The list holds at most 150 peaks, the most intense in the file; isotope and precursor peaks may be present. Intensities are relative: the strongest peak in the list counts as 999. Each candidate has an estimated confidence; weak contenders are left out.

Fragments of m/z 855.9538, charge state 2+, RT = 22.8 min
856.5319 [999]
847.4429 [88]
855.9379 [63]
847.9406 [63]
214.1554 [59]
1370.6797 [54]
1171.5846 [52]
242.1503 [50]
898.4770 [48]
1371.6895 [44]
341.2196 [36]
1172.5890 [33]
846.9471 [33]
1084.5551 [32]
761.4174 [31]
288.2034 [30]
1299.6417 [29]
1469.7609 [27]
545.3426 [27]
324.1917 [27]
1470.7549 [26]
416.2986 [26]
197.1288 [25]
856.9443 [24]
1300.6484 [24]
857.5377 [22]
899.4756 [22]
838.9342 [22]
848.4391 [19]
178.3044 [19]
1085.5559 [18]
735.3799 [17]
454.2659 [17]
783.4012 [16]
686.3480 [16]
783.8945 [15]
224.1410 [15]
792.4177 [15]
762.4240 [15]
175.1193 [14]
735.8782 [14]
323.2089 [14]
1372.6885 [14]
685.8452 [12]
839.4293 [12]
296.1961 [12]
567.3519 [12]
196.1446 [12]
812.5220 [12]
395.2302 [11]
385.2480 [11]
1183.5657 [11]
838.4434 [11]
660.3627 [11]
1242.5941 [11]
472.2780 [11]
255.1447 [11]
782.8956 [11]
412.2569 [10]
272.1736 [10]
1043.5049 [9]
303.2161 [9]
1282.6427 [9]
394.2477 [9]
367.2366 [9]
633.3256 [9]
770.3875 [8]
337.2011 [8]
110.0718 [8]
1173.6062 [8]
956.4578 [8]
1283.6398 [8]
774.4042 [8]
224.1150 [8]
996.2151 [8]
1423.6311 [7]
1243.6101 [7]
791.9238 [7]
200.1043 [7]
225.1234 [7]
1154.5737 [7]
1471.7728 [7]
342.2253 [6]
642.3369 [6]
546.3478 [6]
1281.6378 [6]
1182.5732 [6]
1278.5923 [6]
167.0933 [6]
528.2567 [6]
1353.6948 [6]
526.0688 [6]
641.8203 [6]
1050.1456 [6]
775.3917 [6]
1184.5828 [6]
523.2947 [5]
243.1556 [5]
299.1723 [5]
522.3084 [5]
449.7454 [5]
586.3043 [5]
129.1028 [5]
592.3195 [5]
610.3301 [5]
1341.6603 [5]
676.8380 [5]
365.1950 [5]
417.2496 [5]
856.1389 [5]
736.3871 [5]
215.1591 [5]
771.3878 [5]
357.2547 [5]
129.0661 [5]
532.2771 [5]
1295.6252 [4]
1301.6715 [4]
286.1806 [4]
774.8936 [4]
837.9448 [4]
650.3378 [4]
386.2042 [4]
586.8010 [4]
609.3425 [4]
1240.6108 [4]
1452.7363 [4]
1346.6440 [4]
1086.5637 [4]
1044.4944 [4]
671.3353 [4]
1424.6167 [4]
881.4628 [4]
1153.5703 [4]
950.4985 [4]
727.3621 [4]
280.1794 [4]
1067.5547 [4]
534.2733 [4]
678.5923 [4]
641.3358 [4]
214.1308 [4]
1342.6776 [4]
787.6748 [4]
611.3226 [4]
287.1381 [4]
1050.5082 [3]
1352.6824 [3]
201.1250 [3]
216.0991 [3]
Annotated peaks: y2+ (303.2161) | y3+ (416.2986) | y4+ (545.3426) | y5+ (660.3627) | y6+ (761.4174) | y7+ (898.4770) | y7++ (449.7454) | y8+ (1084.5551) | y9+ (1171.5846) | y9++ (586.3043) | y10+ (1299.6417) | y10++ (650.3378) | y11+ (1370.6797) | y11++ (685.8452) | y12+ (1469.7609) | y12++ (735.3799) | y13++ (791.9238) | b2+ (242.1503) | b3+ (341.2196) | b4+ (412.2569) | b8+ (950.4985) | b11+ (1295.6252) | b13++ (782.8956) | y1-H2O+ (129.1028) | y7-NH3+ (881.4628) | y8-NH3++ (534.2733) | y9-H2O+ (1153.5703) | y9-NH3+ (1154.5737) | y10-H2O+ (1281.6378) | y10-NH3+ (1282.6427) | y10-NH3++ (641.8203) | y11-H2O+ (1352.6824) | y11-H2O++ (676.8380) | y12-NH3+ (1452.7363) | y13-NH3++ (783.4012) | b2-H2O+ (224.1410) | b2-NH3+ (225.1234) | b3-H2O+ (323.2089) | b3-NH3+ (324.1917) | b4-H2O+ (394.2477) | b4-NH3+ (395.2302) | b5-H2O+ (522.3084) | b5-NH3+ (523.2947) | b6-H2O+ (609.3425) | b6-NH3+ (610.3301) | b11-NH3+ (1278.5923) | a2+ (214.1554) | precursor-H2O++ (846.9471) | precursor-NH3++ (847.4429) | int. AQ (200.1043) | int. QS (216.0991) | int. AQS (287.1381) | int. VAQ (299.1723) | int. VAQS (386.2042) | Imm-H (110.0718) | a2+ isotope (215.1591) | b2+ isotope (243.1556) | b3+ isotope (342.2253) | y4+ isotope (546.3478) | y9++ isotope (586.8010) | y11++ isotope (686.3480) | y12++ isotope (735.8782) | y6+ isotope (762.4240) | precursor-NH3++ isotope (847.9406) | precursor-NH3++ 2nd isotope (848.4391) | y7+ isotope (899.4756) | y8+ isotope (1085.5559) | y8+ 2nd isotope (1086.5637) | y9+ isotope (1172.5890) | y10-NH3+ isotope (1283.6398) | y10+ isotope (1300.6484) | y11-H2O+ isotope (1353.6948) | y11+ isotope (1371.6895) | y11+ 2nd isotope (1372.6885) | y12+ isotope (1470.7549)
Best match: QLVAQSWHTDEIRK [99%]
Modifications: none
Theoretical neutral mass: 1709.8849 Da
Precursor error: +4.7 ppm
Matched intensity: 43%
Cleavages seen: 13 of 13
Measured neutral mass: 1709.893 Da
Order not fixed by the main ion series: none

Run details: The proteins were cleaved with trypsin. MS2 spectra: HCD, acquired on Orbitrap Fusion Lumos.